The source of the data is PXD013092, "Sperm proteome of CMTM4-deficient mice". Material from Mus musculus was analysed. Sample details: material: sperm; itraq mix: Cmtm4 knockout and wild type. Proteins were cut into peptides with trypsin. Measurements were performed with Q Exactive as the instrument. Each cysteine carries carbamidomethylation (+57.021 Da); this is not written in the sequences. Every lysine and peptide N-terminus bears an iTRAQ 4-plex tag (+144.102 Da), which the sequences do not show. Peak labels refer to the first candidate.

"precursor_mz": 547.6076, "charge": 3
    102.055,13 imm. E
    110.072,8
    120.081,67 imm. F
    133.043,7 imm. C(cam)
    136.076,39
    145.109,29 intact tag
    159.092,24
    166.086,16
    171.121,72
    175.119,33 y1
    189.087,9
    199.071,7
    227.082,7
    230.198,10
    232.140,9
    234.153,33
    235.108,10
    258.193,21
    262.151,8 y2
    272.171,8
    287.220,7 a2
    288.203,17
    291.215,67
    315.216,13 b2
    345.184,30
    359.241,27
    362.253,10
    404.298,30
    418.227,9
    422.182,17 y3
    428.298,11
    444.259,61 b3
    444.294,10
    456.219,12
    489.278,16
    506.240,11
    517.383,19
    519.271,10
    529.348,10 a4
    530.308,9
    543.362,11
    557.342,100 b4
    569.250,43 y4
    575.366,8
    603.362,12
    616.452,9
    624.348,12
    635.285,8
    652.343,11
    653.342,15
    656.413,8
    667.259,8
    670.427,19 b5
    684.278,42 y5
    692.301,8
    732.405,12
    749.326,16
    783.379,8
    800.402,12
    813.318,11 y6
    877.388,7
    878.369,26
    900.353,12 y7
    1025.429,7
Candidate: GLELIASEN(deam)FCSR
Confidence in the match: 0.99
PTMs: deamidation on N9; Molecular formula: C67[13C]3H113N18[15N]O24S; Monoisotopic mass: 1639.7998 Da; Precursor error: +0.7 ppm; Bond coverage: 11 of 12; From protein: Serine hydroxymethyltransferase, mitochondrial (Shmt2, Q9CZN7); Location: 70-82